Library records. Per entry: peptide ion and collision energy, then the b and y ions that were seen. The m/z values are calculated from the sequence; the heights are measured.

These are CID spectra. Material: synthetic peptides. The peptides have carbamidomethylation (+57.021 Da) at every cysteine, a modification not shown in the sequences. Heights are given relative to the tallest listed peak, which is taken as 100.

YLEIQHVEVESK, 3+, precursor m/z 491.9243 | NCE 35
147.113 1 [y1]; 182.097 1 [y3++]; 234.145 5 [y2]; 277.155 10 [b2]; 296.153 1 [y5++]; 363.187 2 [y3]
392.703 1 [b6++]; 406.197 100 [b3]; 414.217 7 [y7++]; 442.237 3 [b7++]; 462.256 4 [y4]; 478.246 5 [y8++]
519.281 2 [b4]; 534.788 12 [y9++]; 556.293 5 [b9++]; 591.298 4 [y5]; 599.309 70 [y10++]; 620.814 10 [b10++]
647.340 1 [b5]; 655.851 12 [y11++]; 690.367 1 [y6]; 784.399 1 [b6]; 827.426 2 [y7]; 883.467 1 [b7]
955.484 1 [y8]; 1012.510 1 [b8]; 1068.568 1 [y9]; 1111.578 1 [b9]

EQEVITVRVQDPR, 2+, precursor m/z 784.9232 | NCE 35
258.108 1 [b2]; 272.172 40 [y2]; 385.717 1 [y6++]; 387.151 1 [b3]; 387.199 1 [y3]; 435.251 1 [y7++]
478.264 1 [b8++]; 486.219 1 [b4]; 515.257 1 [y4]; 542.317 1 [y9++]; 591.828 1 [b10++]; 591.851 1 [y10++]
599.304 1 [b5]; 614.326 1 [y5]; 649.341 1 [b11++]; 656.373 1 [y11++]; 700.351 1 [b6]; 720.402 4 [y12++]
770.427 1 [y6]; 799.420 1 [b7]; 869.495 1 [y7]; 955.521 1 [b8]; 970.543 1 [y8]; 1054.589 1 [b9]
1083.627 1 [y9]; 1182.648 1 [b10]; 1182.695 1 [y10]; 1297.675 100 [b11]; 1311.738 1 [y11]; 1394.727 1 [b12]
1439.797 1 [y12]

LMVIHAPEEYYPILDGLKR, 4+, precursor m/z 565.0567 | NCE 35
175.119 4 [y1]; 234.482 4 [y6+++]; 237.163 3 [y4++]; 245.132 46 [b2]; 272.176 3 [y7+++]; 303.214 3 [y2]
304.527 6 [y8+++]; 333.194 5 [b6++]; 344.200 11 [b3]; 351.219 7 [y6++]; 413.236 7 [y10+++]; 416.298 9 [y3]
446.241 12 [b8++]; 456.250 76 [y11+++]; 456.287 76 [y8++]; 457.284 13 [b4]; 473.319 15 [y4]; 499.265 49 [y12+++]
531.615 68 [y13+++]; 537.819 55 [y9++]; 555.294 22 [y14+++]; 588.346 11 [y5]; 592.294 13 [b10++]; 594.343 13 [b5]
619.351 34 [y10++]; 638.676 100 [y16+++]; 673.826 27 [b11++]; 683.872 28 [y11++]; 695.036 8 [b18+++]; 701.430 14 [y6]
722.352 6 [b12++]; 748.393 22 [y12++]; 762.433 14 [b7]; 778.895 3 [b13++]; 796.920 69 [y13++]; 814.515 6 [y7]
832.438 37 [y14++]; 835.437 3 [b14++]; 891.476 6 [b8]; 900.968 8 [y15++]; 911.567 14 [y8]; 957.510 1 [y16++]
1007.044 1 [y17++]; 1020.518 4 [b9]; 1074.631 1 [y9]; 1183.582 2 [b10]; 1443.698 1 [b12]

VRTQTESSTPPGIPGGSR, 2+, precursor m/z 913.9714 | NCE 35
256.177 1 [b2]; 262.151 1 [y2]; 319.172 2 [y3]; 357.224 2 [b3]; 376.194 1 [y4]; 419.233 1 [y9++]
473.247 44 [y5]; 485.283 3 [b4]; 495.746 1 [b9++]; 513.272 1 [y11++]; 544.273 1 [b10++]; 586.331 9 [y6]
621.310 5 [y13++]; 643.352 7 [y7]; 715.373 34 [b6]; 726.378 4 [b14++]; 740.405 14 [y8]; 783.400 1 [b16++]
786.387 1 [y16++]; 802.405 7 [b7]; 837.458 100 [y9]; 864.437 5 [y17++]; 938.505 17 [y10]; 990.485 34 [b9]
1025.537 12 [y11]; 1087.538 3 [b10]; 1112.569 62 [y12]; 1184.591 1 [b11]; 1241.612 19 [y13]; 1342.660 10 [y14]
1354.696 75 [b13]; 1451.749 1 [b14]; 1470.718 4 [y15]; 1508.770 2 [b15]; 1565.792 3 [b16]; 1571.766 21 [y16]
1652.824 12 [b17]

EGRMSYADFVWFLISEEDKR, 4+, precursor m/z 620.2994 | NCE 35
175.119 1 [y1]; 183.099 1 [y4+++]; 187.071 1 [b2]; 226.114 1 [y5+++]; 255.124 1 [y6+++]; 274.145 1 [y4++]
281.126 1 [b5++]; 292.819 1 [y7+++]; 303.214 2 [y2]; 330.514 2 [y8+++]; 338.667 1 [y5++]; 343.172 1 [b3]
362.658 1 [b6++]; 379.536 1 [y9+++]; 382.183 1 [y6++]; 398.176 2 [b7++]; 418.241 1 [y3]; 438.725 3 [y7++]
441.563 8 [y10+++]; 455.690 3 [b8++]; 474.586 7 [y11+++]; 495.267 5 [y8++]; 523.608 11 [y12+++]; 529.224 6 [b9++]
547.283 7 [y4]; 561.245 5 [b5]; 561.951 9 [y13+++]; 568.801 27 [y9++]; 578.758 5 [b10++]; 585.630 9 [y14+++]
639.984 2 [y15+++]; 661.841 100 [y10++]; 671.798 1 [b11++]; 676.326 1 [y5]; 711.375 45 [y11++]; 712.675 3 [y17+++]
724.308 2 [b6]; 745.332 2 [b12++]; 763.358 2 [y6]; 764.709 1 [y18+++]; 768.693 1 [b19+++]; 783.716 2 [y19+++]
784.909 16 [y12++]; 795.345 4 [b7]; 801.874 1 [b13++]; 842.422 61 [y13++]; 858.416 1 [b14++]; 876.442 2 [y7]
877.941 24 [y14++]; 910.372 2 [b8]; 959.473 2 [y15++]; 989.526 1 [y8]; 1030.975 1 [b17++]; 1057.441 2 [b9]
1068.509 1 [y17++]; 1088.488 1 [b18++]; 1136.595 1 [y9]; 1152.536 1 [b19++]; 1156.509 1 [b10]

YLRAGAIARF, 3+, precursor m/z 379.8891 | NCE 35
166.086 2 [y1]; 197.116 1 [y3++]; 217.132 1 [b3++]; 253.658 21 [y4++]; 277.155 6 [b2]; 281.161 2 [b5++]
289.176 2 [y5++]; 322.187 3 [y2]; 353.206 1 [y7++]; 373.221 1 [b7++]; 393.224 70 [y3]; 408.740 1 [b8++]
431.256 100 [y8++]; 433.256 3 [b3]; 486.791 6 [b9++]; 487.798 94 [y9++]; 504.293 3 [b4]; 506.309 23 [y4]
561.314 5 [b5]; 577.346 3 [y5]; 632.352 32 [b6]; 634.367 2 [y6]; 705.404 1 [y7]; 745.436 1 [b7]
816.473 1 [b8]; 861.505 1 [y8]

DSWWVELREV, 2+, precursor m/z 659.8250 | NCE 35
203.066 1 [b2]; 247.129 11 [y2]; 323.182 1 [y5++]; 389.146 19 [b3]; 403.230 42 [y3]; 465.756 1 [y7++]
516.314 30 [y4]; 536.764 41 [b8++]; 558.795 43 [y8++]; 575.225 36 [b4]; 601.285 100 [b9++]; 602.311 7 [y9++]
645.357 71 [y5]; 674.293 26 [b5]; 744.425 60 [y6]; 803.336 23 [b6]; 916.420 31 [b7]; 930.504 47 [y7]
1072.521 69 [b8]; 1116.584 1 [y8]; 1201.564 22 [b9]; 1203.616 1 [y9]

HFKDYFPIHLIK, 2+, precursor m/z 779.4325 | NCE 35
260.197 4 [y2]; 285.135 48 [b2]; 360.742 1 [y6++]; 373.281 7 [y3]; 413.230 6 [b3]; 434.276 1 [y7++]
468.224 1 [b7++]; 510.340 24 [y4]; 524.766 1 [b8++]; 528.257 9 [b4]; 573.321 1 [y9++]; 593.296 8 [b9++]
623.424 3 [y5]; 637.369 6 [y10++]; 649.838 72 [b10++]; 691.320 14 [b5]; 706.380 100 [b11++]; 710.903 45 [y11++]
720.477 40 [y6]; 838.388 31 [b6]; 867.545 23 [y7]; 935.441 1 [b7]; 1030.608 41 [y8]; 1048.525 17 [b8]
1145.635 51 [y9]; 1185.584 10 [b9]; 1273.730 78 [y10]; 1298.668 11 [b10]; 1411.752 2 [b11]; 1420.799 6 [y11]

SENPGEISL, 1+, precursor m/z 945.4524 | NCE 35
331.125 1 [b3]; 332.218 1 [y3]; 428.178 1 [b4]; 461.261 1 [y4]; 485.199 1 [b5]; 518.282 1 [y5]
614.242 24 [b6]; 615.335 93 [y6]; 727.326 100 [b7]; 729.378 28 [y7]; 814.358 37 [b8]

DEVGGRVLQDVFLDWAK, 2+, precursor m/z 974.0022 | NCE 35
344.145 1 [b3]; 401.167 2 [b4]; 404.229 33 [y3]; 413.725 1 [b8++]; 458.188 1 [b5]; 497.256 1 [y8++]
519.256 17 [y4]; 535.267 2 [b10++]; 614.289 8 [b6]; 632.340 12 [y5]; 658.336 7 [b12++]; 713.358 5 [b7]
714.878 3 [b13++]; 745.412 1 [y12++]; 772.391 3 [b14++]; 773.922 1 [y13++]; 779.409 21 [y6]; 802.433 5 [y14++]
826.442 11 [b8]; 851.967 52 [y15++]; 865.431 9 [b15++]; 878.477 48 [y7]; 900.949 13 [b16++]; 916.489 100 [y16++]
954.500 17 [b9]; 993.504 7 [y8]; 1069.527 67 [b10]; 1121.563 6 [y9]; 1168.596 31 [b11]; 1234.647 8 [y10]
1315.664 17 [b12]; 1333.715 6 [y11]; 1428.748 26 [b13]; 1489.816 1 [y12]; 1543.775 61 [b14]; 1546.838 2 [y13]
1603.859 1 [y14]; 1702.927 1 [y15]; 1729.854 11 [b15]; 1800.891 14 [b16]; 1831.970 1 [y16]

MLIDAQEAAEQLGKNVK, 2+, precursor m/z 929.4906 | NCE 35
358.216 3 [b3]; 360.224 14 [y3]; 458.267 1 [y8++]; 473.243 12 [b4]; 488.319 5 [y4]; 529.304 2 [y10++]
544.280 9 [b5]; 545.341 35 [y5]; 657.854 6 [y12++]; 658.425 28 [y6]; 672.339 9 [b6]; 693.373 36 [y13++]
749.882 4 [b14++]; 750.886 47 [y14++]; 786.483 28 [y7]; 801.381 100 [b7]; 807.428 57 [y15++]; 856.438 27 [b16++]
863.970 13 [y16++]; 872.418 12 [b8]; 915.526 29 [y8]; 943.455 21 [b9]; 986.563 55 [y9]; 1057.600 68 [y10]
1072.498 16 [b10]; 1186.643 54 [y11]; 1200.557 21 [b11]; 1313.641 14 [b12]; 1314.701 34 [y12]; 1370.662 6 [b13]
1385.738 16 [y13]; 1498.757 3 [b14]; 1500.765 21 [y14]; 1612.800 6 [b15]; 1613.849 8 [y15]; 1711.868 10 [b16]
1726.933 1 [y16]

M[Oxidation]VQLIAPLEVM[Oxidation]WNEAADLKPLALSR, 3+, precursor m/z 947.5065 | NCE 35
280.182 1 [y5++]; 375.170 7 [b3]; 375.235 7 [y3]; 392.756 1 [y7++]; 446.272 1 [y4]; 449.298 1 [y8++]
488.254 9 [b4]; 542.330 1 [y10++]; 559.356 2 [y5]; 601.338 13 [b5]; 642.370 1 [y12++]; 656.409 3 [y6]
672.375 14 [b6]; 699.391 1 [y13++]; 769.428 2 [b7]; 784.504 2 [y7]; 792.431 2 [y14++]; 865.948 6 [y15++]
882.512 4 [b8]; 897.588 4 [y8]; 915.483 11 [y16++]; 980.004 2 [y17++]; 1011.554 2 [b9]; 1012.615 1 [y9]
1036.546 3 [y18++]; 1083.652 1 [y10]; 1085.072 90 [y19++]; 1093.055 1 [b19++]; 1110.623 1 [b10]; 1120.591 100 [y20++]
1141.582 1 [b20++]; 1154.689 1 [y11]; 1177.133 43 [y21++]; 1233.642 20 [b22++]; 1233.675 20 [y22++]; 1257.658 1 [b11]
1283.732 1 [y12]; 1297.704 17 [y23++]; 1333.700 1 [b24++]; 1347.238 1 [y24++]; 1397.775 1 [y13]; 1443.737 1 [b12]
1583.854 1 [y14]; 1730.889 1 [y15]; 1757.860 1 [b15]; 1943.924 1 [b17]

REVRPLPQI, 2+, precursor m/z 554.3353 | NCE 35
260.160 5 [y2]; 271.164 3 [b4++]; 286.151 32 [b2]; 319.690 7 [b5++]; 357.213 100 [y3]; 362.229 32 [y6++]
376.232 29 [b6++]; 385.219 12 [b3]; 424.759 16 [b7++]; 470.297 3 [y4]; 541.320 33 [b4]; 567.350 13 [y5]
638.373 2 [b5]; 723.451 8 [y6]; 751.457 10 [b6]; 822.520 64 [y7]; 848.510 1 [b7]; 951.562 34 [y8]
976.569 1 [b8]